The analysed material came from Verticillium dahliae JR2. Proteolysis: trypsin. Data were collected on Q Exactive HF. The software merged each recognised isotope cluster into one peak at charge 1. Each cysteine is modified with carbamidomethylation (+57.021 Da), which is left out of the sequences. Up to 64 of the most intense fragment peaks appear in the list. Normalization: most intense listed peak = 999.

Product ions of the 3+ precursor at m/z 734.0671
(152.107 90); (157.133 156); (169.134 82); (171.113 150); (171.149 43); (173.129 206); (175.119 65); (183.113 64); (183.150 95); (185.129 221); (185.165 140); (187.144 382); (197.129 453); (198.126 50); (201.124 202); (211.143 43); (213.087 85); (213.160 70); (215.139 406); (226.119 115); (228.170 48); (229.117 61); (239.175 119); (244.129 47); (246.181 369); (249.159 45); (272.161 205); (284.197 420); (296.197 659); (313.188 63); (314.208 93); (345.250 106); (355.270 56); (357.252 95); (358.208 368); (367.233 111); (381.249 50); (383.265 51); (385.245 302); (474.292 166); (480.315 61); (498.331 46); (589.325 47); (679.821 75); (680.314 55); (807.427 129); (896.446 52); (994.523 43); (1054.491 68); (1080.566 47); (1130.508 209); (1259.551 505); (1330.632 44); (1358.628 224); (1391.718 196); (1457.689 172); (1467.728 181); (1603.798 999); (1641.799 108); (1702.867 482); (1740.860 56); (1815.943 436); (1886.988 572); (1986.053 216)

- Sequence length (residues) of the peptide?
  20 residues.

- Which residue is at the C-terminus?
  It is lysine (K).

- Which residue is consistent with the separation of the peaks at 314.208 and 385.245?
  The spacing of 71.037 matches alanine (A), whose residue mass is 71.037.

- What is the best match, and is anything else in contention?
  LTVAIVPDIAREDAFDEVVK
Match confidence: very strong, 99%

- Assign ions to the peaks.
  y14 1603.798
b3-H2O 296.197
y17 1886.988
y15 1702.867
b2-H2O 197.129
y16 1815.943
internal VAI 284.197
b2 215.139
a2 187.144
y2 246.181
b4 385.245
internal AI 185.129
y18 1986.053
y3(2+) 173.129
internal TVA 272.161
internal TV 201.124
y12 1391.718
y4 474.292
internal AI-CO 157.133
internal VA 171.113
internal IV-CO 185.165
y7 807.427
b4-H2O 367.233
y3 345.250
a4 357.252
b3 314.208
internal PD 213.087
internal IV 213.160
internal TV-H2O 183.113
b5-H2O 480.315
internal DI 229.117
internal VAIV 383.265
internal AIVP 381.249
y2-H2O 228.170
y5 589.325
b5 498.331